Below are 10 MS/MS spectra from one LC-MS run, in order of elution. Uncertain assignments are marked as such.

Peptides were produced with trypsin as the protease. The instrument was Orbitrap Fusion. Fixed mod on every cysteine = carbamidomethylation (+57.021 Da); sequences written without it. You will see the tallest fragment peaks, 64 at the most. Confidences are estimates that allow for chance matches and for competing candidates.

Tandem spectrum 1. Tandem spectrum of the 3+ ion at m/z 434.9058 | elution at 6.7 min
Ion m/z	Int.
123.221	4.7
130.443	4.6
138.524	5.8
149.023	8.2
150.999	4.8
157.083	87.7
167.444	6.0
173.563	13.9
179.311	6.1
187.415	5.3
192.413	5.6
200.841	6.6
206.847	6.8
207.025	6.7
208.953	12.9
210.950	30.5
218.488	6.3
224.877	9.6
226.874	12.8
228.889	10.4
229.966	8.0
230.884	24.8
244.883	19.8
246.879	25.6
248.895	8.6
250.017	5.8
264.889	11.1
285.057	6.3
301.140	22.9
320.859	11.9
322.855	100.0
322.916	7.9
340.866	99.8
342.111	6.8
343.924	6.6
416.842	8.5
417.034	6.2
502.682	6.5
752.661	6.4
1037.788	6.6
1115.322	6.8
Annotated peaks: no assignments
Candidate: none found

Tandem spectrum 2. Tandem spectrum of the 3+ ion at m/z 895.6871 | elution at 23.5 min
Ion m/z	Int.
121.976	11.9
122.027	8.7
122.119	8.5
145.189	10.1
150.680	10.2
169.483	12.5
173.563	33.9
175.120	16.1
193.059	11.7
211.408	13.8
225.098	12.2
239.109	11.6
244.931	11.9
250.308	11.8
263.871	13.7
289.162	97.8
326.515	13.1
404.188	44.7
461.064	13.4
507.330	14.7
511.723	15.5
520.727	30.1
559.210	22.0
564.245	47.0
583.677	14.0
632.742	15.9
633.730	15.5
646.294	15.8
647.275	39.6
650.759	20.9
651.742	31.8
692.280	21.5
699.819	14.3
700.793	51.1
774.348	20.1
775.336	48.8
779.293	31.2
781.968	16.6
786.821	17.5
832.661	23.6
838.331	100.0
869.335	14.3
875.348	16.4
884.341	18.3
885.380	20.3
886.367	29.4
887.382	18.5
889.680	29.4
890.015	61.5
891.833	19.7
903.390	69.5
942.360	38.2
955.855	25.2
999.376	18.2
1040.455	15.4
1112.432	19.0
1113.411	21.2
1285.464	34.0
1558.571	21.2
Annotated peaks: no assignments
Candidate: unidentified
Several fragments fit a peptide of similar m/z: GDDRDGYYGNGDTGDSHQQNENGGR (3+, m/z 895.36): 175.120 y1, 289.162 y3, 559.210 b5, 646.294 y6, 774.348 y7, 779.293 b7, 942.360 b8, 999.376 b9, 1285.464 b12, 1558.571 b15

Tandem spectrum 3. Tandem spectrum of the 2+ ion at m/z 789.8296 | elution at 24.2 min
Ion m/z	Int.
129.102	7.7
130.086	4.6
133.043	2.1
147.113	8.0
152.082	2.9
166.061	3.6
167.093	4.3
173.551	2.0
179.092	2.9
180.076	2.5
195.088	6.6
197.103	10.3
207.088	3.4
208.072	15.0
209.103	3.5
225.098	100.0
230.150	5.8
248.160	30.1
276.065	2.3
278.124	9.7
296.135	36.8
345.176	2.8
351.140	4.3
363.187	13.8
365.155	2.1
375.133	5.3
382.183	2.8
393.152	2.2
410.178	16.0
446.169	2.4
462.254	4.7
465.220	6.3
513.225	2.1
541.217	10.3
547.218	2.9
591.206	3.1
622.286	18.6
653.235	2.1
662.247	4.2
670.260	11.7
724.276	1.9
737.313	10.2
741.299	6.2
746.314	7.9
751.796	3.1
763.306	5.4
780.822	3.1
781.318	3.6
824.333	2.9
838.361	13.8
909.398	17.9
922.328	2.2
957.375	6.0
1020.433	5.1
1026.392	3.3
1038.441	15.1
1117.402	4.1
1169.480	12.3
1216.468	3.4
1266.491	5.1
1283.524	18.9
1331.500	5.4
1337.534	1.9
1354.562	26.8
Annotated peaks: 129.102 y1-H2O, 130.086 y1-NH3, 133.043 imm. C(cam), 147.113 y1, 197.103 a2, 207.088 b2-H2O, 209.103 int(HA), 225.098 b2, 230.150 y2-H2O, 248.160 y2, 276.065 int(DC), 278.124 b3-H2O, 296.135 b3, 345.176 y3-H2O, 363.187 y3, 375.133 int(NME), 382.183 a4, 393.152 b4-NH3, 410.178 b4, 446.169 int(ANME), 462.254 y4, 513.225 a5, 541.217 b5, 622.286 y5, 653.235 b6-NH3, 670.260 b6, 724.276 b7-NH3, 737.313 y6, 741.299 b7, 746.314 y13(2+), 780.822 precursor-H2O(2+), 781.318 precursor-NH3(2+), 824.333 b8-H2O, 838.361 y7, 909.398 y8, 957.375 b9, 1020.433 y9-H2O, 1038.441 y9, 1117.402 b10, 1169.480 y10, 1216.468 b11, 1266.491 y11-NH3, 1283.524 y11, 1331.500 b12, 1337.534 y12-NH3, 1354.562 y12
Candidate: SHANMEATDCVDTK (0.99)
Modifications: only the fixed ones
Matched intensity: 86%
Cleavages seen: 13 of 13

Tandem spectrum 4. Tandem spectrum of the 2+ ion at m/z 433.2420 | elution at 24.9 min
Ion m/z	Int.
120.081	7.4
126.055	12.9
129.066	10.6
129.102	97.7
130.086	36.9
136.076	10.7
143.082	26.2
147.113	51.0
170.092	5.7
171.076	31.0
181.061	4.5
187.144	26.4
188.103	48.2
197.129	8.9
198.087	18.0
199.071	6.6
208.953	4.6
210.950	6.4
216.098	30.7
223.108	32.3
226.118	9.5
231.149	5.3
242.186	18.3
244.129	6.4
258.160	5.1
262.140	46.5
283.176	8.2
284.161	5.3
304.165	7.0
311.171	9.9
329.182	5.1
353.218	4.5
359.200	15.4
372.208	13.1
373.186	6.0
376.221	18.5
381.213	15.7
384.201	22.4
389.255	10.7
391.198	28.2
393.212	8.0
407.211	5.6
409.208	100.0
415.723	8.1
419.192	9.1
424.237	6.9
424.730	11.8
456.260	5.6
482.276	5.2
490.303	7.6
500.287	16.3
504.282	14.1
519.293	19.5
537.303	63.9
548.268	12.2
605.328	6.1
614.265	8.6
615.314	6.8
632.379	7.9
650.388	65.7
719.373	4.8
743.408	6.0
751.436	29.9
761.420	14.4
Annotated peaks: 120.081 imm. F, 129.102 y1-H2O, 130.086 y1-NH3, 147.113 y1, 188.103 a2, 198.087 b2-H2O, 199.071 b2-NH3, 216.098 b2, 242.186 int(LK), 244.129 y2-H2O, 262.140 y2, 311.171 b3-H2O, 329.182 b3, 376.221 y6(2+), 389.255 int(LKF), 391.198 y3-H2O, 409.208 y3, 424.237 precursor-H2O(2+), 424.730 precursor-NH3(2+), 490.303 int(TLKF), 504.282 int(LKFD), 519.293 y4-H2O, 537.303 y4, 632.379 y5-H2O, 650.388 y5, 719.373 b6, 751.436 y6
Candidate: NTLKFDK (0.95)
Modifications: none
Matched intensity: 65%
Cleavages seen: 6 of 6

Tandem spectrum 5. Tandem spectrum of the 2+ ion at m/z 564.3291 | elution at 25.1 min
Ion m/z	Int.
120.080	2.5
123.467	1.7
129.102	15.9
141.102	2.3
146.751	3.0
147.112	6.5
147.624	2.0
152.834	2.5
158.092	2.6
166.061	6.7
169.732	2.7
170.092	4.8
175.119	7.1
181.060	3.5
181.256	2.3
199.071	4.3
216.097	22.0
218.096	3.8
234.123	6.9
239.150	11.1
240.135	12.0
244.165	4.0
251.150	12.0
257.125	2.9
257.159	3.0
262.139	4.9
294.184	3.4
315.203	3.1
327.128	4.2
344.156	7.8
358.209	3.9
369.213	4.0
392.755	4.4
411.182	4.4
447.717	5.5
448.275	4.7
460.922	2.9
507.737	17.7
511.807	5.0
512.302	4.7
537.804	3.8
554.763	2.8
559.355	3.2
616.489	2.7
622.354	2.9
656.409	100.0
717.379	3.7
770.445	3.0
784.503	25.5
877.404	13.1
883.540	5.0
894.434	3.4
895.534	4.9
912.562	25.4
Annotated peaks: 158.092 y1-NH3, 175.119 y1, 199.071 b2-NH3, 216.097 b2, 257.125 int(QQ), 257.159 int(QK), 327.128 b3-NH3, 344.156 b3, 369.213 int(PASL), 392.755 y7(2+), 448.275 y8-NH3(2+), 511.807 y9-H2O(2+), 512.302 y9-NH3(2+), 559.355 y5, 656.409 y6, 784.503 y7, 895.534 y8-NH3, 912.562 y8
Candidate: SQQKPASLIR (0.90)
Modifications: none
Matched intensity: 55%
Cleavages seen: 5 of 9

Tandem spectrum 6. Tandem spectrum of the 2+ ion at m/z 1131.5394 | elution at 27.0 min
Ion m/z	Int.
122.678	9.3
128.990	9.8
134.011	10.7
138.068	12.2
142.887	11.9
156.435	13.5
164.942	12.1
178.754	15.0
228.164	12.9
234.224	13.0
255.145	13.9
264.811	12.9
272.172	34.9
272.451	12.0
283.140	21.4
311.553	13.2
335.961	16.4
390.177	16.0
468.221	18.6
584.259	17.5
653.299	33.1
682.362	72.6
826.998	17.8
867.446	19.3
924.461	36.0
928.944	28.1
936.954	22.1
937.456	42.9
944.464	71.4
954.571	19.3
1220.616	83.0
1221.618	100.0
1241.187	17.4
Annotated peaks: 255.145 y2-NH3, 272.172 y2, 283.140 int(QPG), 390.177 b3, 468.221 int(QPNQ), 682.362 y6, 867.446 y8, 924.461 y9, 936.954 y19(2+), 937.456 y19(2+) 13C, 1220.616 y12, 1221.618 y12 13C
Candidate: NFQPGQGQGQPQAGGQPNQAPR (0.90)
Modifications: none
Matched intensity: 56%
Cleavages seen: 6 of 21

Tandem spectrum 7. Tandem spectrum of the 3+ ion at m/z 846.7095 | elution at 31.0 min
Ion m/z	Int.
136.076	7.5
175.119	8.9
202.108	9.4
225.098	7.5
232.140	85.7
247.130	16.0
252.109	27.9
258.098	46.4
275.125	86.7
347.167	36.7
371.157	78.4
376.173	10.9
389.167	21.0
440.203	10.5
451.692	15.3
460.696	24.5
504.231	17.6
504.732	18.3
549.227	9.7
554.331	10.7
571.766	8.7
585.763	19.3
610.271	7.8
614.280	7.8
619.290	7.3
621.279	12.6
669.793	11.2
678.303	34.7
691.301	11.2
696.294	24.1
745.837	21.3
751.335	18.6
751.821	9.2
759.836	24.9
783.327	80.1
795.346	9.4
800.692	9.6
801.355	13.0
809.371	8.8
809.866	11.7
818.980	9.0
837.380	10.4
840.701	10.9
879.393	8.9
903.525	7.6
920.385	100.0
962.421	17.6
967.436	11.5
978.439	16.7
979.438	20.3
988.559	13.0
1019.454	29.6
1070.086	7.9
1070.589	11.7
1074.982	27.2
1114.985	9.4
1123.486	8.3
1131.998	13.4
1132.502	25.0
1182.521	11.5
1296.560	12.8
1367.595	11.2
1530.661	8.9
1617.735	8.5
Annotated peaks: no assignments
Candidate: no reliable match
Several fragments fit a peptide of similar m/z: HHNPQHQQYANYVHSFSDDGR (3+, m/z 846.37): 175.119 y1, 232.140 y2, 275.125 b2, 347.167 y3, 389.167 b3, 549.227 y5, 614.280 b5, 696.294 y6, 751.335 b6, 783.327 y7, 879.393 b7, 920.385 y8, 1019.454 y9, 1182.521 y10, 1296.560 y11, 1367.595 y12, 1530.661 y13, 1617.735 b13

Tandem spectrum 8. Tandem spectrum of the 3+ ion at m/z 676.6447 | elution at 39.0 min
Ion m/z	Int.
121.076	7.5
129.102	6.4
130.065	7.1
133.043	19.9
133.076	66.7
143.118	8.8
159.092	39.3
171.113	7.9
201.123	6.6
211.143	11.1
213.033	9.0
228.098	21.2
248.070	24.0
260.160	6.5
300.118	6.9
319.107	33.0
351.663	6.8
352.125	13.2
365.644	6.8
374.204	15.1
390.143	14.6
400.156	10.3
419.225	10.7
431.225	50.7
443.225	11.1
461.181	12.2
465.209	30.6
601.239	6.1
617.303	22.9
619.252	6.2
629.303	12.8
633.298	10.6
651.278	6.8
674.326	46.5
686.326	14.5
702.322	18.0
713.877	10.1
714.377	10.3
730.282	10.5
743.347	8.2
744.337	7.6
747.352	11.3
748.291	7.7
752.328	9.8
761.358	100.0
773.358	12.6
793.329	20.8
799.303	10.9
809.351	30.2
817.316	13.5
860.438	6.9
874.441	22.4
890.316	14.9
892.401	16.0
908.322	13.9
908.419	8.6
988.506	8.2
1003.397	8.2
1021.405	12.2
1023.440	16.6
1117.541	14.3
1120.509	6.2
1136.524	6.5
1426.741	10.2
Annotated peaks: no assignments
Candidate: unknown

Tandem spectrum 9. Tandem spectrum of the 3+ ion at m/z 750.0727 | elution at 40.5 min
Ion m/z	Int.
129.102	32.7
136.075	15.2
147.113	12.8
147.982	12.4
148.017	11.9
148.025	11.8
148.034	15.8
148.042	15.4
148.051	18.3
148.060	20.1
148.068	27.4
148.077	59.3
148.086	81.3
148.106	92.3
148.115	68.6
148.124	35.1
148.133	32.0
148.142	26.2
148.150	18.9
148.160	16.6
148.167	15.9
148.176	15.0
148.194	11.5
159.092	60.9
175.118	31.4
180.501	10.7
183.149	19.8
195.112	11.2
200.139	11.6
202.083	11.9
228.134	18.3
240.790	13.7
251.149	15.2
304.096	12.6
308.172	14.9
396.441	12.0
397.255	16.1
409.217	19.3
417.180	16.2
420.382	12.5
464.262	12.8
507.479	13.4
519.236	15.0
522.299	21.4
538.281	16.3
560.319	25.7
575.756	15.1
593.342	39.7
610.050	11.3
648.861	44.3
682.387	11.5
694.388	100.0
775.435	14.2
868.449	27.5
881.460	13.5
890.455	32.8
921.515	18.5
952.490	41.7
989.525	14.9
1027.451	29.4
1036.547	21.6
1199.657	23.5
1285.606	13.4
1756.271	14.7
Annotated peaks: 175.118 y1, 308.172 b3, 538.281 b5, 648.861 y12(2+), 775.435 y7, 881.460 b8, 890.455 y8, 952.490 b9, 989.525 y9, 1199.657 y11
Candidate: VAHVMLTEAPPLVDEASVLTR (0.90)
Modifications: none
Matched intensity: 16%
Cleavages seen: 9 of 20

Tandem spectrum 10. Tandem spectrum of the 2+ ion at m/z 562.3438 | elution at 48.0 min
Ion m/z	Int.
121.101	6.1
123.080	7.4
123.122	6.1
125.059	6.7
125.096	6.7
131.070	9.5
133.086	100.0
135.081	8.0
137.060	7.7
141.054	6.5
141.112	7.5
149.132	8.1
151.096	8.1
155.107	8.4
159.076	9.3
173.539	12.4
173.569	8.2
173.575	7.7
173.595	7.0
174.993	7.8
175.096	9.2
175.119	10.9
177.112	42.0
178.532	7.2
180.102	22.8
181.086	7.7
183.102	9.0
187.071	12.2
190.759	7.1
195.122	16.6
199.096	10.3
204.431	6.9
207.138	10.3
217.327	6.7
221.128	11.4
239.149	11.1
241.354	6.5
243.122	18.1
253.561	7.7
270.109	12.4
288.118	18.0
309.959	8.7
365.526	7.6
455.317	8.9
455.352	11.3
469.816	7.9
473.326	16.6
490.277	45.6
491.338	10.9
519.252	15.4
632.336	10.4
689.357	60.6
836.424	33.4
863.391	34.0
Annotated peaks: no assignments
Candidate: unassigned